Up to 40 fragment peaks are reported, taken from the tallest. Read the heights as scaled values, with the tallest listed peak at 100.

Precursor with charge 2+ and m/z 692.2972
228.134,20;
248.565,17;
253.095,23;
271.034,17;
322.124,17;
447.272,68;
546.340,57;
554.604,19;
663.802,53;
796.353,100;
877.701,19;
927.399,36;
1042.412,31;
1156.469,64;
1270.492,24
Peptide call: INNDMSSASMDAK
P(correct): 90%
Could also be: none in contention
Mods: none | Precursor mass error: -0.6 ppm | Explained intensity: 49% | Cleavages seen: 5 of 12 | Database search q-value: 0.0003 | Protein's organism: Trichoplusia ni | Residues whose order the peaks leave open: S6-K13
Fragment assignments: b2 = 228.134, y8 = 796.353, y9 = 927.399, y10 = 1042.412, y11 = 1156.469, y12 = 1270.492

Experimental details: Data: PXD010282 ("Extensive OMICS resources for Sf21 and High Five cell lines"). Organisms in this study: Spodoptera frugiperda and Trichoplusia ni. Sample details: strain: High Five; material: cells; extract: tryptic peptides, high pH reversed-phase prefractionated; method: MaxQuant Andromeda peak list, HCD FTMS. Digestion protease: trypsin. Charge deconvolution was applied to those fragments whose charge was readable.